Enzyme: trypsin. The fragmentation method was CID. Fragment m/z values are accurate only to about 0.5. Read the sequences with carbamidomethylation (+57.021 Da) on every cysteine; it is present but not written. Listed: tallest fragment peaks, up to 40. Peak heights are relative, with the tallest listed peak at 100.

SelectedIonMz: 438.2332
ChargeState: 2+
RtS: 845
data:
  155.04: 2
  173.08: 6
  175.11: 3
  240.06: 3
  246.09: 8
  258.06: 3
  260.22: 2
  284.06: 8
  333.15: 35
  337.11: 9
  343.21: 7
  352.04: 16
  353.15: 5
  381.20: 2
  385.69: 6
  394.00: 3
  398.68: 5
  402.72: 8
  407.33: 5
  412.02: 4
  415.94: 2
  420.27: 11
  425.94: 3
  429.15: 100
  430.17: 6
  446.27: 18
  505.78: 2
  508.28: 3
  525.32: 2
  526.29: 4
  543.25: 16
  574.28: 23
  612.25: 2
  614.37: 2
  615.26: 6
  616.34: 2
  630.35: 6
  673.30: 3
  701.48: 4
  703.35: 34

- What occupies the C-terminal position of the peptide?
  Arginine (R)

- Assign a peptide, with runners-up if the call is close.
  ATEQLSAR (near certain)

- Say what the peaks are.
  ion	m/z
b2-H2O	155.04
b2	173.08
y1	175.11
y2	246.09
b3-H2O	284.06
y3	333.15
y6++	352.04
y7++	402.72
p-H2O++	429.15
y4	446.27
b5-H2O	525.32
b5-NH3	526.29
b5	543.25
y5	574.28
b6-H2O	612.25
b6	630.35
a7	673.30
b7	701.48
y6	703.35